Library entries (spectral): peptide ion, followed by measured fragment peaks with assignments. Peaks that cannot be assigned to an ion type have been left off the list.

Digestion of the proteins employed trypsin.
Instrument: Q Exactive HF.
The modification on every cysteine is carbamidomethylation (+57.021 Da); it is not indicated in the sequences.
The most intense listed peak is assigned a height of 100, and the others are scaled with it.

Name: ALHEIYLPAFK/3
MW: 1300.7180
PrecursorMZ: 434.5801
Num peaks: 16
102.055 6 imm. E
110.071 34 imm. H
120.081 100 imm. F
129.102 29 y1-H2O
130.086 10 y1-NH3
136.075 51 imm. Y
147.113 39 y1
169.097 19 PA internal
231.640 19 y4++
294.179 20 y2
322.186 6 b3
365.219 24 y3
451.228 32 b4
462.266 31 y4
564.314 20 b5
727.379 20 b6
Certainty: 99%

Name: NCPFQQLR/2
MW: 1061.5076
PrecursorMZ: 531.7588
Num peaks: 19
84.045 8 imm. Q-NH3
86.097 100 imm. L/I
87.056 12 a1
101.071 8 imm. Q
120.081 23 imm. F
133.043 7 imm. C(cam)
158.092 9 y1-NH3
175.119 21 y1
247.085 6 a2
275.080 14 b2
288.202 2 y2
394.724 9 y6++
404.188 6 FQQ internal
416.260 5 y3
517.273 7 FQQL internal
544.323 9 y4
691.386 13 y5
788.440 66 y6
948.463 9 y7
Certainty: 99%